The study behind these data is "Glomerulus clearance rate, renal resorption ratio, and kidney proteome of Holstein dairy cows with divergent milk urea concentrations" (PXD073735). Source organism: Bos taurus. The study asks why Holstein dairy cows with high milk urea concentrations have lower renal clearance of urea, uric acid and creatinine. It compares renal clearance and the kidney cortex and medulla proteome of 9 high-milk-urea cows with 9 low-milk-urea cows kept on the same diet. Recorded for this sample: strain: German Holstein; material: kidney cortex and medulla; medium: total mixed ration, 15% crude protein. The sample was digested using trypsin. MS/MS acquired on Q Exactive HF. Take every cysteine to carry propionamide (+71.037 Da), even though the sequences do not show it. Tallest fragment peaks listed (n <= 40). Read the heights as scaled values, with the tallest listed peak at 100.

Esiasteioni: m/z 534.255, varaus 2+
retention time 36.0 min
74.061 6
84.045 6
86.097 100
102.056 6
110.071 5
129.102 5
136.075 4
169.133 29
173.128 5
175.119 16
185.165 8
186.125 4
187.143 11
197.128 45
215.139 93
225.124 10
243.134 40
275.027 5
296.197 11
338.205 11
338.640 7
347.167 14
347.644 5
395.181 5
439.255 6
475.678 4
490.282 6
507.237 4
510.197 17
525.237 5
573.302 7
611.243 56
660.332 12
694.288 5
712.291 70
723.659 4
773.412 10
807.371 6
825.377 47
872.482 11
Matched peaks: 86.097 (imm L/I) | 215.139 (a(2)) | 712.291 (y(6)) | 611.243 (y(5)) | 825.377 (y(7)) | 243.134 (b(2)) | 510.197 (y(4)) | 175.119 (y(1)) | 347.167 (y(3)) | 338.205 (b(3)-18) | 225.124 (b(2)-18) | 807.371 (y(7)-18) | 102.056 (a(1)) | 439.255 (b(4)-18) | 74.061 (imm T) | 84.045 (imm E-18) | 347.644 (y(6)-18^2) | 694.288 (y(6)-18)
Candidate peptides:
- ELLTTM[Dioxidation]GDR, probability 0.90
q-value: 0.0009
Observed mass: 1066.495 Da